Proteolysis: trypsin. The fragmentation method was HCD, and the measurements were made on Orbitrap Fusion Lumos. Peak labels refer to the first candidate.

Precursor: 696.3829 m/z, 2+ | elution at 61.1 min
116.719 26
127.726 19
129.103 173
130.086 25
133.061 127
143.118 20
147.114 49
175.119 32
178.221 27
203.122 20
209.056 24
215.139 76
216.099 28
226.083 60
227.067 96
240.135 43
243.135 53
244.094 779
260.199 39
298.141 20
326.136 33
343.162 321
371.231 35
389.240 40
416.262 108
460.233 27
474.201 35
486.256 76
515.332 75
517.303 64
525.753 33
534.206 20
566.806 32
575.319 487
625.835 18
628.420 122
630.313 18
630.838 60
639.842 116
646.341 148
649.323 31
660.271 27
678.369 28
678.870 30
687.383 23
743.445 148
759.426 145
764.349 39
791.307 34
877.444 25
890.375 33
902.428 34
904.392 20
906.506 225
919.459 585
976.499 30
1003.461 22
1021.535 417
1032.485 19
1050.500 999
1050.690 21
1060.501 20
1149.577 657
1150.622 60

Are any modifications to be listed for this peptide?
No modification to report.

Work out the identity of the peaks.
175.119 -> y_1 | 416.262 -> y_4 | 515.332 -> y_5 | 628.420 -> y_6 | 743.445 -> y_7 | 906.506 -> y_8 | 1021.535 -> y_9 | 575.319 -> y_10++ | 639.842 -> y_11++ | 243.135 -> b_2 | 371.231 -> b_3 | 486.256 -> b_4 | 649.323 -> b_5 | 764.349 -> b_6 | 877.444 -> b_7 | 976.499 -> b_8 | 566.806 -> y_10-NH3++ | 630.838 -> y_11-H2O++ | 215.139 -> a_2 | 687.383 -> p-H2O++

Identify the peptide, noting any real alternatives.
* LEKDYDLVGALR	near certain
Likely also present: DQVMC(cam)IEQEIK (2+), giving 147.114 -> y_1 | 244.094 -> b_2 | 260.199 -> y_2 | 343.162 -> b_3 | 389.240 -> y_3 | 474.201 -> b_4 | 517.303 -> y_4 | 646.341 -> y_5 | 759.426 -> y_6 | 919.459 -> y_7 | 1050.500 -> y_8 | 1149.577 -> y_9